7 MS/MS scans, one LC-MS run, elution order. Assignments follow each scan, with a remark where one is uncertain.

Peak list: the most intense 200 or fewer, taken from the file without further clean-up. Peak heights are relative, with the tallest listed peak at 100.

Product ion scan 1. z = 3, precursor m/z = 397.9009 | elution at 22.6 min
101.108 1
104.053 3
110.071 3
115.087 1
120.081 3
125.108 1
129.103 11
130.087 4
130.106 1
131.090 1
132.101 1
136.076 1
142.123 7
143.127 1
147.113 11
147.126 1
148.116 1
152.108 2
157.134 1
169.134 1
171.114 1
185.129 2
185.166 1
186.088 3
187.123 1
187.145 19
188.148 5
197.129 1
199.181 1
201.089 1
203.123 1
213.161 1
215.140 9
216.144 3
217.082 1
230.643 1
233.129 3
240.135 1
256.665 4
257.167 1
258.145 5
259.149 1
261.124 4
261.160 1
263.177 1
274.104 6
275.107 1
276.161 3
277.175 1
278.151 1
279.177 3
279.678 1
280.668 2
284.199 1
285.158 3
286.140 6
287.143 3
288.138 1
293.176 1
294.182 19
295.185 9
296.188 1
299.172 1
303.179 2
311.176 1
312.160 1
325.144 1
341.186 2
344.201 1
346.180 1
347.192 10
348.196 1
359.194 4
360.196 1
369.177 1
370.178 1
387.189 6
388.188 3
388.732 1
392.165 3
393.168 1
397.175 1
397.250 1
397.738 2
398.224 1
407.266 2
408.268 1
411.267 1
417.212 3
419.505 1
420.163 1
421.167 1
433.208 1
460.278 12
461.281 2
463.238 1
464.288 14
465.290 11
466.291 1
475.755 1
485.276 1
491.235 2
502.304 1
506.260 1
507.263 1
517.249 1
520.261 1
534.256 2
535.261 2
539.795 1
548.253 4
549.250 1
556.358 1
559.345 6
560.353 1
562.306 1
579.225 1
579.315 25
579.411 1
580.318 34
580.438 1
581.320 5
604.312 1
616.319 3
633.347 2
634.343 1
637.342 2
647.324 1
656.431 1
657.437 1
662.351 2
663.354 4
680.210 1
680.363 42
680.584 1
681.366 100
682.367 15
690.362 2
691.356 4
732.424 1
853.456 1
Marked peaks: 147.113 (y1); 347.192 (y3); 460.278 (y4); 230.643 (y4(2+)); 559.345 (y5); 853.456 (y7); 475.755 (y8(2+)); 502.304 (b4); 633.347 (b5); 129.103 (y1-H2O); 130.087 (y1-NH3); 258.145 (y2-H2O); 485.276 (b4-NH3); 616.319 (b5-NH3); 101.108 (K immonium); 104.053 (M immonium); 136.076 (Y immonium); 130.106 (y1-H2O M+1); 131.090 (y1-NH3 M+1); 148.116 (y1 M+1); 259.149 (y2-H2O M+1); 348.196 (y3 M+1); 461.281 (y4 M+1); 560.353 (y5 M+1)
Leading candidate: LKPYMVLAEK
Estimated confidence: 0.90
Monoisotopic mass: 1190.6733 Da | Precursor mass error: +6.3 ppm | Matched intensity: 14% | Bond coverage: 7 of 9

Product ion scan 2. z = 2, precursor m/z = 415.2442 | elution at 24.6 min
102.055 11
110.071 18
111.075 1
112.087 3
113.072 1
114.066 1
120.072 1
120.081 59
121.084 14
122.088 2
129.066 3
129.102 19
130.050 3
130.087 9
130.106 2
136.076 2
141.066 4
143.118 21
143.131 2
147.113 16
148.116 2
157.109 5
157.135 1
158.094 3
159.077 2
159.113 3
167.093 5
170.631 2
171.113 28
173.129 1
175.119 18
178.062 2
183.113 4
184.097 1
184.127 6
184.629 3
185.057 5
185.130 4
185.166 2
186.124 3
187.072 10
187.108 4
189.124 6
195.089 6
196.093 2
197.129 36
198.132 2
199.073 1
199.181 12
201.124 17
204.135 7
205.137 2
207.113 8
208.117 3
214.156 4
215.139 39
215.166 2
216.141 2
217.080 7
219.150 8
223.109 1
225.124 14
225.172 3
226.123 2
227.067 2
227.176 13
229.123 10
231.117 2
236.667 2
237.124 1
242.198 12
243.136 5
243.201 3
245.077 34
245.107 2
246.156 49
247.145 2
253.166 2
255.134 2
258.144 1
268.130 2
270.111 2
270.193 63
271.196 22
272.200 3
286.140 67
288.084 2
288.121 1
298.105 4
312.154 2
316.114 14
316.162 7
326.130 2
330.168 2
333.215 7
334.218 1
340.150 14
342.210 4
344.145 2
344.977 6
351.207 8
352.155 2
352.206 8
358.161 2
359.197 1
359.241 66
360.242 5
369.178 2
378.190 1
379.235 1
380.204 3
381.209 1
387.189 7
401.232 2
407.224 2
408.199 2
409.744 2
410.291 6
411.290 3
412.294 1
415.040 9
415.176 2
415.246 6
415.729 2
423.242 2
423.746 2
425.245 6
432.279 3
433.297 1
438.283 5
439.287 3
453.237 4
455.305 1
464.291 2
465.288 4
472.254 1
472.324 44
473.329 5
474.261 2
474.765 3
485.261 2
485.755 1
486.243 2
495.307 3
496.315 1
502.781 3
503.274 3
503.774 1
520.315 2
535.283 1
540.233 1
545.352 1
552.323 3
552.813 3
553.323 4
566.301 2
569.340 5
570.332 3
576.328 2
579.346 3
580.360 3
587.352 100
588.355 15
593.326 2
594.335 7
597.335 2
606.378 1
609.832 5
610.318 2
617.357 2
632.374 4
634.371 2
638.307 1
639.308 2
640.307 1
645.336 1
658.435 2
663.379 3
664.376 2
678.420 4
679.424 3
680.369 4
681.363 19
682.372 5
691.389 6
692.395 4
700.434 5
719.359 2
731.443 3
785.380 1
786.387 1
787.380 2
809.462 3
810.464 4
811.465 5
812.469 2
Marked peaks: 175.119 (y1); 246.156 (y2); 359.241 (y3); 472.324 (y4); 236.667 (y4(2+)); 587.352 (y5); 700.434 (y6); 243.136 (b2); 358.161 (b3); 157.109 (y1-H2O); 158.094 (y1-NH3); 342.210 (y3-NH3); 569.340 (y5-H2O); 225.124 (b2-H2O); 340.150 (b3-H2O); 453.237 (b4-H2O); 102.055 (a1); 215.139 (a2); 330.168 (a3); 415.246 (prec(2+)); 112.087 (R-NH3 immonium); 216.141 (a2 M+1); 360.242 (y3 M+1); 473.329 (y4 M+1); 588.355 (y5 M+1)
Leading candidate: ELDLIAR
Estimated confidence: 0.50
Runners-up: EIDLIAR - 0.50
I/L variants: identical fragment masses.
Probably co-isolated: RLPAGGVGHMVFVSVK, 4+, precursor 414.24. Ions: 147.113 (y1); 270.193 (b2); 333.215 (y3); 432.279 (y4); 438.283 (b4); 495.307 (b5); 552.323 (b6); 678.420 (y6); 809.462 (y7)

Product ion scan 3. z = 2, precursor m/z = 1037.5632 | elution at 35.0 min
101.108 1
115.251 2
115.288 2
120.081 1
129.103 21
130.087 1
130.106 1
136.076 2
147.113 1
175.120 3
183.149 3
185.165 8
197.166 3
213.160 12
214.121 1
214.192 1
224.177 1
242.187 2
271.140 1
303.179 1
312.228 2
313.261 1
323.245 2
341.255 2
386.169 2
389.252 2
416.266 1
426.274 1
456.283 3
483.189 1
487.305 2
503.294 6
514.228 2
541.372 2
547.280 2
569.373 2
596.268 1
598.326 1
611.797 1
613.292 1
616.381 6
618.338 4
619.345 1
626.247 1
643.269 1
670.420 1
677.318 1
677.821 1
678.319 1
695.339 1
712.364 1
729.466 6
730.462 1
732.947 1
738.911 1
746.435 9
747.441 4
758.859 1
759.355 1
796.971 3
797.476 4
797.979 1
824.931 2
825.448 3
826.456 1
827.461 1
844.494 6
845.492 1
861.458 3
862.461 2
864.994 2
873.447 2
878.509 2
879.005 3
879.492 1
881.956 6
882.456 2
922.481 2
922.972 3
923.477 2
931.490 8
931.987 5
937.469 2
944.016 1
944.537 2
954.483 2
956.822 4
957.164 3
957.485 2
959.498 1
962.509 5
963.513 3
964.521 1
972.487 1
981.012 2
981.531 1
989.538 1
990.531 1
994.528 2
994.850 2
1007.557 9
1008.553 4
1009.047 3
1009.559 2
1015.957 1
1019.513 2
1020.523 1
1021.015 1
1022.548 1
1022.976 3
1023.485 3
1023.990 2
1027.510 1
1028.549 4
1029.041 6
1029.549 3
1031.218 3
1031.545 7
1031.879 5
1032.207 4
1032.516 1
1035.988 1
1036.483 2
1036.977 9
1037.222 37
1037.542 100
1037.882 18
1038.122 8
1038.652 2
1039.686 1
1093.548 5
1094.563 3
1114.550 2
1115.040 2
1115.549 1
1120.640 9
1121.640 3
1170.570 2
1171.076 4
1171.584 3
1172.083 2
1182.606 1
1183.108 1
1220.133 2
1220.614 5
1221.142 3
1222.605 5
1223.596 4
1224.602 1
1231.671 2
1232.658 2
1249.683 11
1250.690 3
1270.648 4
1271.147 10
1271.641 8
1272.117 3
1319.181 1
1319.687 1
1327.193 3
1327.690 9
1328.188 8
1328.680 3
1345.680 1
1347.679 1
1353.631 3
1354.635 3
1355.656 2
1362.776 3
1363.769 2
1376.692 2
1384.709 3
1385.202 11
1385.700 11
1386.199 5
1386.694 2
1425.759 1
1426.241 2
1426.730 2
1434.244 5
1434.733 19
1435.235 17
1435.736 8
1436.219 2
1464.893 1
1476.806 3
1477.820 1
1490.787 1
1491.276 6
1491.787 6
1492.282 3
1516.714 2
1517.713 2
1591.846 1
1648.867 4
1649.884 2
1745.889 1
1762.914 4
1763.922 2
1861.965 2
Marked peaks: 147.113 (y1); 389.252 (y3); 503.294 (y4); 616.381 (y5); 729.466 (y6); 844.494 (y7); 1007.557 (y8); 1120.640 (y9); 1249.683 (y10); 1362.776 (y11); 1476.806 (y12); 738.911 (y12(2+)); 1591.846 (y13); 1648.867 (y14); 824.931 (y14(2+)); 1762.914 (y15); 881.956 (y15(2+)); 1861.965 (y16); 931.490 (y16(2+)); 981.012 (y17(2+)); 213.160 (b2); 312.228 (b3); 426.274 (b4); 598.326 (b6); 712.364 (b7); 825.448 (b8); 954.483 (b9); 1345.680 (b12); 129.103 (y1-H2O); 130.087 (y1-NH3); 827.461 (y7-NH3); 989.538 (y8-H2O); 990.531 (y8-NH3); 1231.671 (y10-H2O); 1232.658 (y10-NH3); 1745.889 (y15-NH3); 873.447 (y15-NH3(2+)); 922.481 (y16-H2O(2+)); 922.972 (y16-NH3(2+)); 695.339 (b7-NH3); 937.469 (b9-NH3); 185.165 (a2); 1028.549 (prec-H2O(2+)); 1029.041 (prec-NH3(2+)); 271.140 (internal-VNG); 386.169 (internal-VNGD); 101.108 (K immonium); 136.076 (Y immonium); 130.106 (y1-H2O M+1); 826.456 (b8 M+1); 845.492 (y7 M+1); 882.456 (y15(2+) M+1); 923.477 (y16-NH3(2+) M+1); 931.987 (y16(2+) M+1); 1008.553 (y8 M+1); 1009.559 (y8 M+2); 1029.549 (prec-NH3(2+) M+1); 1121.640 (y9 M+1); 1250.690 (y10 M+1); 1363.769 (y11 M+1); 1477.820 (y12 M+1); 1649.884 (y14 M+1); 1763.922 (y15 M+1)
Leading candidate: IVVNGDNLELYDILNNKK
Estimated confidence: 0.99
Monoisotopic mass: 2073.1106 Da | Precursor mass error: +0.6 ppm | Matched intensity: 28% | Bond coverage: 16 of 17
Probably co-isolated: KIVDLTVLRPESLQYMEMTDKMAIQR, 3+, precursor 1036.89. Ions: 175.120 (y1); 242.187 (b2); 303.179 (y2); 341.255 (b3); 416.266 (y3); 456.283 (b4); 618.338 (y5); 670.420 (b6); 746.435 (y6); 962.509 (y8); 1093.548 (y9); 1353.631 (y11)

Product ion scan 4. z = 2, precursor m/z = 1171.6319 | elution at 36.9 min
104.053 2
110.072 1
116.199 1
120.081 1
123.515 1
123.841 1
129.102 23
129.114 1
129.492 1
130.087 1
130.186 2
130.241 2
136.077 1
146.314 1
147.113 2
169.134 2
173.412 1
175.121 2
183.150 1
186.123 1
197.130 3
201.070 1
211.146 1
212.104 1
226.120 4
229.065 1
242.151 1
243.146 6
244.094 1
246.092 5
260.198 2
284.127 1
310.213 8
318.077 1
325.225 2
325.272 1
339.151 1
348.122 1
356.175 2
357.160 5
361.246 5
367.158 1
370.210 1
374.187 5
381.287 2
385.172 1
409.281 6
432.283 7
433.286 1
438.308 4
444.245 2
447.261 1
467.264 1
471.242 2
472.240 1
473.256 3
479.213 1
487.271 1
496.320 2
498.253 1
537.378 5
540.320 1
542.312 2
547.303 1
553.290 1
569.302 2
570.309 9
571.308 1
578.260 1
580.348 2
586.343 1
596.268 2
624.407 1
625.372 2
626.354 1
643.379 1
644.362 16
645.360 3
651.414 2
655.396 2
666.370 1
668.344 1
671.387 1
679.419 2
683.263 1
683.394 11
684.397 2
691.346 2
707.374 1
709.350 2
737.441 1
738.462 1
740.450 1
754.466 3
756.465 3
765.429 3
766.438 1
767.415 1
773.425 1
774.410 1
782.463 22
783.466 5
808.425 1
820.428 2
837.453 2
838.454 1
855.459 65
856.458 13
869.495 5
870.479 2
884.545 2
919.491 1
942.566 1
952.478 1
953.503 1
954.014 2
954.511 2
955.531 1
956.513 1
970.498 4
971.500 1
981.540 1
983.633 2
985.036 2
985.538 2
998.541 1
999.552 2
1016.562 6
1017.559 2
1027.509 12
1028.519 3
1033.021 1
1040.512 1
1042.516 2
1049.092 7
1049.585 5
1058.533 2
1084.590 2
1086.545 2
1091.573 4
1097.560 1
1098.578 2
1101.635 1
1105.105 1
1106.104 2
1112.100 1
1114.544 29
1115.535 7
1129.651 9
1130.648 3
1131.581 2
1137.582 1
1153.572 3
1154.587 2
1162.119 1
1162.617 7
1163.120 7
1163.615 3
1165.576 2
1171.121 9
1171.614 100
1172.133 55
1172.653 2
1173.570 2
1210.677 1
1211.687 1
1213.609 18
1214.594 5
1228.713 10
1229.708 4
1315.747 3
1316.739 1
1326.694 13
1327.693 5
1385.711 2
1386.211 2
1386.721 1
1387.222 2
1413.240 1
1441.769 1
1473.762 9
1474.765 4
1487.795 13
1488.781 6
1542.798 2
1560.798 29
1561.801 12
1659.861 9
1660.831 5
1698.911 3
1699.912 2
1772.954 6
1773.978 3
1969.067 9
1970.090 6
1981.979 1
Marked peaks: 147.113 (y1); 260.198 (y2); 361.246 (y3); 432.283 (y4); 644.362 (y6); 855.459 (y8); 1027.509 (y10); 1114.544 (y11); 1213.609 (y12); 1326.694 (y13); 1473.762 (y14); 1560.798 (y15); 1659.861 (y16); 1772.954 (y17); 1969.067 (y19); 985.036 (y19(2+)); 1049.092 (y20(2+)); 1106.104 (y21(2+)); 246.092 (b2); 374.187 (b3); 471.242 (b4); 570.309 (b5); 683.394 (b6); 782.463 (b7); 869.495 (b8); 1016.562 (b9); 1129.651 (b10); 1228.713 (b11); 1315.747 (b12); 1487.795 (b14); 1098.578 (b21(2+)); 129.102 (y1-H2O); 130.087 (y1-NH3); 626.354 (y6-H2O); 837.453 (y8-H2O); 952.478 (y9-H2O); 1542.798 (y15-H2O); 229.065 (b2-NH3); 356.175 (b3-H2O); 357.160 (b3-NH3); 666.370 (b6-NH3); 765.429 (b7-NH3); 1211.687 (b11-NH3); 1033.021 (b20-H2O(2+)); 542.312 (a5); 655.396 (a6); 754.466 (a7); 1162.617 (prec-H2O(2+)); 169.134 (internal-PV-CO); 197.130 (internal-PV); 212.104 (internal-PN); 243.146 (internal-NK); 284.127 (internal-PDA); 310.213 (internal-PVL); 325.225 (internal-KPV); 385.172 (internal-PDAT); 409.281 (internal-PVLV); 438.308 (internal-KPVL); 447.261 (internal-LVSF); 596.268 (internal-PNPDAT); 643.379 (internal-PVLVSF); 104.053 (M immonium); 120.081 (F immonium); 433.286 (y4 M+1); 571.308 (b5 M+1); 645.360 (y6 M+1); 684.397 (b6 M+1); 766.438 (b7-NH3 M+1); 783.466 (b7 M+1); 838.454 (y8-H2O M+1); 856.458 (y8 M+1); 985.538 (y19(2+) M+1); 1017.559 (b9 M+1); 1028.519 (y10 M+1); 1049.585 (y20(2+) M+1); 1130.648 (b10 M+1); 1163.120 (prec-H2O(2+) M+1); 1163.615 (prec-H2O(2+) M+2); 1229.708 (b11 M+1); 1316.739 (b12 M+1); 1327.693 (y13 M+1); 1474.765 (y14 M+1); 1561.801 (y15 M+1)
Leading candidate: MNKPVLVSFLVSGDPNPDATLK
Estimated confidence: 0.99
Monoisotopic mass: 2341.2352 Da | Precursor mass error: +6.0 ppm | Matched intensity: 60% | Bond coverage: 18 of 21

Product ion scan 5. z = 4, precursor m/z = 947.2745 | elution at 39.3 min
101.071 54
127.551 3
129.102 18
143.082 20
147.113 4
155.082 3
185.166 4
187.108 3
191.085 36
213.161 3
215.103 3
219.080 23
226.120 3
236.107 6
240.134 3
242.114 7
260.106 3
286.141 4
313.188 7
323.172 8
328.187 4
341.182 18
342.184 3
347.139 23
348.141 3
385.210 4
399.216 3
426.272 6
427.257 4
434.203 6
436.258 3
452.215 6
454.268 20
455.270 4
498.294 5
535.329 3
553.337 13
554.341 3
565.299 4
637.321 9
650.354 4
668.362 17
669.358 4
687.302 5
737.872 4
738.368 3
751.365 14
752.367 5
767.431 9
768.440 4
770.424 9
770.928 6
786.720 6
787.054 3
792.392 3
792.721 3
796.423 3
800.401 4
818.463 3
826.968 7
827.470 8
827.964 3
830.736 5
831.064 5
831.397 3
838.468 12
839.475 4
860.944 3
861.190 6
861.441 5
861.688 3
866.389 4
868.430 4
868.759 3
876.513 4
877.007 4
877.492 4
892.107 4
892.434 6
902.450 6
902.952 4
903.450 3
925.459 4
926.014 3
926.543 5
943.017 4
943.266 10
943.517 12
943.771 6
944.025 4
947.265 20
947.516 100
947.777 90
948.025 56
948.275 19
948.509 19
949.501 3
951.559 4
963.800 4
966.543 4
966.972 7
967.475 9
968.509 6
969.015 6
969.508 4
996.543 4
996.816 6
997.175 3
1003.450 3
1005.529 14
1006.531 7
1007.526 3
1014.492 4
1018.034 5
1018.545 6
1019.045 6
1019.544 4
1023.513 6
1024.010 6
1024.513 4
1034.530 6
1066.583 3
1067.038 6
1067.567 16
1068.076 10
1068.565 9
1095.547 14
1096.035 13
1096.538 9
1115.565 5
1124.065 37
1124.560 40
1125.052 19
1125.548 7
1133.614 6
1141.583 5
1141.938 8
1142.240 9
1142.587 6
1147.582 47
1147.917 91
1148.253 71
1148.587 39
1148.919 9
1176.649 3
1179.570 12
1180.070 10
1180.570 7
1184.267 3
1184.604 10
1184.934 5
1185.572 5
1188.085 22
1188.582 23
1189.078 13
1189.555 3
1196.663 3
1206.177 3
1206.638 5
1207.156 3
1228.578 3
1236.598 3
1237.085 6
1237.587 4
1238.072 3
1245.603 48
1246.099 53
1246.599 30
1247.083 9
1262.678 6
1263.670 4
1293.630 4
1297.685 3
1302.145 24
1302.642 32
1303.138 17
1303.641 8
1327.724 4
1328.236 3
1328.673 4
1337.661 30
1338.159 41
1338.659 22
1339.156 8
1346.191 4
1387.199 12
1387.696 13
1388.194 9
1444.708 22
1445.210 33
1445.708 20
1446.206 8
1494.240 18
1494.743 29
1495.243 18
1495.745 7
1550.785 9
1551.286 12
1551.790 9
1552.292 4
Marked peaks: 147.113 (y1); 1005.529 (y8); 1133.614 (y9); 1262.678 (y10); 968.509 (y16(2+)); 1018.034 (y17(2+)); 1067.567 (y18(2+)); 1184.604 (b10); 1297.685 (b11); 770.424 (b13(2+)); 826.968 (b14(2+)); 876.513 (b15(2+)); 1206.177 (b21(2+)); 129.102 (y1-H2O); 796.423 (b7-NH3); 925.459 (b8-NH3); 818.463 (b14-NH3(2+)); 943.017 (prec-NH3(4+)); 101.071 (Q immonium); 770.928 (b13(2+) M+1); 827.470 (b14(2+) M+1); 827.964 (b14(2+) M+2); 877.007 (b15(2+) M+1); 943.266 (prec-NH3(4+) M+1); 943.517 (prec-NH3(4+) M+2); 943.771 (prec-NH3(4+) M+3); 969.015 (y16(2+) M+1); 969.508 (y16(2+) M+2); 1006.531 (y8 M+1); 1007.526 (y8 M+2); 1068.076 (y18(2+) M+1)
Leading candidate: KAENLEKEELLNKIVVGEFLNIEKPEYVEQLK
Estimated confidence: 0.90
Monoisotopic mass: 3785.0503 Da | Precursor mass error: +4.9 ppm | Matched intensity: 11% | Bond coverage: 11 of 31
Probably co-isolated: SMQPGSVIVDVAIDQGGSIETIDRITTHDNPTYEK, 4+, precursor 947.47. Ions: 219.080 (b2); 347.139 (b3); 637.321 (y5); 751.365 (y6); 800.401 (b8); 866.389 (y7); 1003.450 (y8); 1014.492 (b10)

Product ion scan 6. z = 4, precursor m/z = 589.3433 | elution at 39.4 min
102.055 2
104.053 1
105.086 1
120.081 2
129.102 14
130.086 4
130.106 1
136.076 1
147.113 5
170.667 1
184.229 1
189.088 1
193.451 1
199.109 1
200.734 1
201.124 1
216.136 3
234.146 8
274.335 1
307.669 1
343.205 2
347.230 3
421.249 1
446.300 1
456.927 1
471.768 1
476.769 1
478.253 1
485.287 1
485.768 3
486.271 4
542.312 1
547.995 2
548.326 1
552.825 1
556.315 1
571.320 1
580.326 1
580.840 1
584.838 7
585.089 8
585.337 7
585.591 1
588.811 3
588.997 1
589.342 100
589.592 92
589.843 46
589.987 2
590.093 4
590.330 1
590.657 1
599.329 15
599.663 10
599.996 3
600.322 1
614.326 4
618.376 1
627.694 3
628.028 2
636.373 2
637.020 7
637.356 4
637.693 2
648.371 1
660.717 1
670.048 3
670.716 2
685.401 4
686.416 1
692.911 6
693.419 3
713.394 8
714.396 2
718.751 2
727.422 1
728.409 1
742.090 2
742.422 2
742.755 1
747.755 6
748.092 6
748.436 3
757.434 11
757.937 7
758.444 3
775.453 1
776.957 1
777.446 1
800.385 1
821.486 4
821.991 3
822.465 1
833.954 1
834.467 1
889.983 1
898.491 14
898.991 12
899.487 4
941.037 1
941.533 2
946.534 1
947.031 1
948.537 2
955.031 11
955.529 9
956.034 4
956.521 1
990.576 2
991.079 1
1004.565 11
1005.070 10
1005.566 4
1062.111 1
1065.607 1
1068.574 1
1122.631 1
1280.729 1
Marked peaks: 147.113 (y1); 234.146 (y2); 347.230 (y3); 446.300 (y4); 636.373 (y11(2+)); 692.911 (y12(2+)); 757.434 (y13(2+)); 821.486 (y14(2+)); 547.995 (y14(3+)); 718.751 (y18(3+)); 747.755 (y19(3+)); 201.124 (b2); 486.271 (b4); 614.326 (b5); 307.669 (b5(2+)); 713.394 (b6); 421.249 (b7(2+)); 485.768 (b8(2+)); 542.312 (b9(2+)); 456.927 (b11(3+)); 776.957 (b13(2+)); 833.954 (b14(2+)); 556.315 (b14(3+)); 898.491 (b15(2+)); 599.329 (b15(3+)); 955.031 (b16(2+)); 637.020 (b16(3+)); 1004.565 (b17(2+)); 670.048 (b17(3+)); 129.102 (y1-H2O); 130.086 (y1-NH3); 216.136 (y2-H2O); 485.287 (y9-NH3(2+)); 990.576 (y17-H2O(2+)); 476.769 (b8-H2O(2+)); 1065.607 (b9-H2O); 889.983 (b15-NH3(2+)); 946.534 (b16-NH3(2+)); 685.401 (a6); 584.838 (prec-H2O(4+)); 585.089 (prec-NH3(4+)); 589.342 (prec(4+)); 102.055 (E immonium); 130.106 (y1-H2O M+1); 548.326 (y14(3+) M+1); 585.337 (prec-NH3(4+) M+1); 585.591 (prec-NH3(4+) M+2); 589.592 (prec(4+) M+1); 589.843 (prec(4+) M+2); 590.093 (prec(4+) M+3); 599.663 (b15(3+) M+1); 599.996 (b15(3+) M+2); 637.356 (b16(3+) M+1); 637.693 (b16(3+) M+2); 714.396 (b6 M+1); 748.092 (y19(3+) M+1); 757.937 (y13(2+) M+1); 758.444 (y13(2+) M+2); 821.991 (y14(2+) M+1); 898.991 (b15(2+) M+1); 899.487 (b15(2+) M+2); 947.031 (b16-NH3(2+) M+1); 955.529 (b16(2+) M+1); 956.034 (b16(2+) M+2); 991.079 (y17-H2O(2+) M+1); 1005.070 (b17(2+) M+1); 1005.566 (b17(2+) M+2)
Leading candidate: ISREQVKEIERIANEIVLSK
Estimated confidence: 0.99
Monoisotopic mass: 2353.3329 Da | Precursor mass error: +4.7 ppm | Matched intensity: 89% | Bond coverage: 16 of 19

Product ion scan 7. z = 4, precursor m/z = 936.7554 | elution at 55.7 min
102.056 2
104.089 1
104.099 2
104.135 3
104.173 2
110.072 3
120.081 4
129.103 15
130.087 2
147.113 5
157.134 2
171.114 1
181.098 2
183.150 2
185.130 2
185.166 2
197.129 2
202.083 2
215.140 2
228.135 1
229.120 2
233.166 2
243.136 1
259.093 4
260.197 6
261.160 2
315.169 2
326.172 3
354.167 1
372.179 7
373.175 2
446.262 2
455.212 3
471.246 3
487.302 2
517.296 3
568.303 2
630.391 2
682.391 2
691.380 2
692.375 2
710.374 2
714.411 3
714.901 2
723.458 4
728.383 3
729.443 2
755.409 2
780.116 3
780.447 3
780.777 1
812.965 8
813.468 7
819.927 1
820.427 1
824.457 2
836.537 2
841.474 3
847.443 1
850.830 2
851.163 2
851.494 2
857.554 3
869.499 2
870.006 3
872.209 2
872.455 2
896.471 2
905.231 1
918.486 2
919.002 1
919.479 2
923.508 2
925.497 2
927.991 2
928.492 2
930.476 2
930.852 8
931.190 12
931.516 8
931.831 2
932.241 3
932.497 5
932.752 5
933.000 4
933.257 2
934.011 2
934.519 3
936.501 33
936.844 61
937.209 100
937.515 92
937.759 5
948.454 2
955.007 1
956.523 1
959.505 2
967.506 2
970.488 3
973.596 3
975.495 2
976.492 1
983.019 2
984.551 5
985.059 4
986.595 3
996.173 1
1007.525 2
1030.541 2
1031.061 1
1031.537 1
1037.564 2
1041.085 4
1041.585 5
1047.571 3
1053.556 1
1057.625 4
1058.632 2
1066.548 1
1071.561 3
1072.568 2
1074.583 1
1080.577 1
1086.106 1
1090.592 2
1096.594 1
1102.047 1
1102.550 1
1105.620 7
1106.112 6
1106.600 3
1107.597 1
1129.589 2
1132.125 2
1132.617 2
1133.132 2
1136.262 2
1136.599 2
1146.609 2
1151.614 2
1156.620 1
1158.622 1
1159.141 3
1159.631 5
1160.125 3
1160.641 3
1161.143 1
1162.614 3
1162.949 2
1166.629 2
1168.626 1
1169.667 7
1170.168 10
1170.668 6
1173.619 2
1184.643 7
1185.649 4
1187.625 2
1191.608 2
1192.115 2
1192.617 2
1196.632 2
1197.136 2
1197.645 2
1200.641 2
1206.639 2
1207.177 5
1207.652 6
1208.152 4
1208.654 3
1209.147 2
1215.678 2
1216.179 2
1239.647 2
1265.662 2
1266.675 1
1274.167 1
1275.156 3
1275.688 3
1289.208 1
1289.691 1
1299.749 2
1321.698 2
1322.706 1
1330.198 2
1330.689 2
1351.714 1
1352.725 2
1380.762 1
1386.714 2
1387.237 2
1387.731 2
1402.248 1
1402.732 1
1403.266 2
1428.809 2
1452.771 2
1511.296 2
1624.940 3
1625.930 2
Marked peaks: 147.113 (y1); 260.197 (y2); 723.458 (y7); 836.537 (y8); 973.596 (y9); 487.302 (y9(2+)); 918.486 (y16(2+)); 983.019 (y17(2+)); 1132.125 (y20(2+)); 1196.632 (y21(2+)); 1173.619 (y32(3+)); 824.457 (b8); 1037.564 (b10); 1239.647 (b12); 1352.725 (b13); 955.007 (b18(2+)); 1191.608 (b22(2+)); 1511.296 (b27(2+)); 129.103 (y1-H2O); 130.087 (y1-NH3); 1187.625 (y21-H2O(2+)); 1402.248 (y25-H2O(2+)); 1402.732 (y25-NH3(2+)); 197.129 (b4-NH3(2+)); 932.241 (prec-H2O(4+)); 932.497 (prec-NH3(4+)); 102.056 (E immonium); 110.072 (H immonium); 120.081 (F immonium); 932.752 (prec-NH3(4+) M+1); 933.000 (prec-NH3(4+) M+2); 933.257 (prec-NH3(4+) M+3); 1132.617 (y20(2+) M+1); 1192.115 (b22(2+) M+1); 1192.617 (b22(2+) M+2); 1197.136 (y21(2+) M+1); 1197.645 (y21(2+) M+2)
Leading candidate: KPIADAEVVNMAIEGLKEINMDFEIHIGHLGVLK
Estimated confidence: 0.90
Monoisotopic mass: 3742.9790 Da | Precursor mass error: +3.6 ppm | Matched intensity: 13% | Bond coverage: 14 of 33

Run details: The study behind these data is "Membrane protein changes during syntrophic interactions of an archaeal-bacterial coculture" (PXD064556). Species listed for the study: Nitratidesulfovibrio vulgaris str. Hildenborough and Methanococcus maripaludis S2. Sample details: treatment: monoculture; material: whole cells; medium: CCMA medium, anaerobic, 37 °C; time: stationary phase. The protease here was trypsin. Setup: Orbitrap Exploris 480, HCD.